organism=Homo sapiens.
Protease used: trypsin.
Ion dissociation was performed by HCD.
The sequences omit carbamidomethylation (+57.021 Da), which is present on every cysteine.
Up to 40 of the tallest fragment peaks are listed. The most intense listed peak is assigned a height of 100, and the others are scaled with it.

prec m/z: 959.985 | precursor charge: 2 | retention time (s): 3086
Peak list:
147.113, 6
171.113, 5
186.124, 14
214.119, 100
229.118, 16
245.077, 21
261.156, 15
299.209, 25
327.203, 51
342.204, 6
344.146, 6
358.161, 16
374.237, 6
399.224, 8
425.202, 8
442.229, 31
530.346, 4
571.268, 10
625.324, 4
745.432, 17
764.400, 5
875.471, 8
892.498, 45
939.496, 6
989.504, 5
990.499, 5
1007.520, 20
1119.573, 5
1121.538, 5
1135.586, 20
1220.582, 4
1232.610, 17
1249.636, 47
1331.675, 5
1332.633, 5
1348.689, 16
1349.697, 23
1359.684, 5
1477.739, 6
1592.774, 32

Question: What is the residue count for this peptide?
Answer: Peptide length = 16 residues.

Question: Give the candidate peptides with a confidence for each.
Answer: [+43.0058]-GLIDEVNQDFTNRINK [99%]

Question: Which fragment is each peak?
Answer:
147.113 y1
186.124 a2
214.119 b2
229.118 int ID
245.077 int DE
261.156 y2
299.209 a3
327.203 b3
342.204 int LID
344.146 int DEV
358.161 int IDE
374.237 y3
442.229 b4
530.346 y4
571.268 b5
625.324 y10^2
745.432 y6
875.471 y7-NH3
892.498 y7
989.504 y8-H2O
990.499 y8-NH3
1007.520 y8
1135.586 y9
1232.610 y10-NH3
1249.636 y10
1331.675 y11-NH3
1348.689 y11
1349.697 y11 isotope
1477.739 y12
1592.774 y13

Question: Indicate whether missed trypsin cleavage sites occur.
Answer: missed=1; after R13.